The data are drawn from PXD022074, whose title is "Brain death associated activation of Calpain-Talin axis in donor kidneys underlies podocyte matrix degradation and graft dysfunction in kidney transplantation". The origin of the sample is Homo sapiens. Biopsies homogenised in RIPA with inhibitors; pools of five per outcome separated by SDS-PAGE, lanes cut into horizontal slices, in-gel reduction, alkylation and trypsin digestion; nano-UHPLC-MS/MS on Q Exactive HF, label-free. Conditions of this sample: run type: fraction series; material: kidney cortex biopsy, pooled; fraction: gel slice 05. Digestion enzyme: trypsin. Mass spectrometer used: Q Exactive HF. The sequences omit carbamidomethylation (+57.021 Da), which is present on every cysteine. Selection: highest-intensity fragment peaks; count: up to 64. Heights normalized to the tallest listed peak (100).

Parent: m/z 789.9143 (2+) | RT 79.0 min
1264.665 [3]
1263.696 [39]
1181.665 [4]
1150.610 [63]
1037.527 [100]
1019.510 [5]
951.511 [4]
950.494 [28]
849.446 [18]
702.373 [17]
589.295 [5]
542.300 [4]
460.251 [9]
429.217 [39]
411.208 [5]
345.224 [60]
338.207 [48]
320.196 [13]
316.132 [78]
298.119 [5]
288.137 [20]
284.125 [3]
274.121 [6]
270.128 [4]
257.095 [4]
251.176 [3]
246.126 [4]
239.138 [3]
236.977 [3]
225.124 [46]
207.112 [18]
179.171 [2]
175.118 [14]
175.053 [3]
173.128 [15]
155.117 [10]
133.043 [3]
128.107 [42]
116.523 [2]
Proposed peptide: (ac)-LCLISTFLEDGIR
Confidence in the match: moderate
Other possibilities: none found
What each peak is: y1 175.118, y3 345.224, y4 460.251, y5 589.295, y6 702.373, y7 849.446, y8 950.494, y9 1037.527, y10 1150.610, y11 1263.696, b2 316.132, b3 429.217, b4 542.300, y9-H2O 1019.510, b2-H2O 298.119, b3-H2O 411.208, a1 128.107, a2 288.137, internal-CL-CO 246.126, internal-CL 274.121, immonium C(cam) 133.043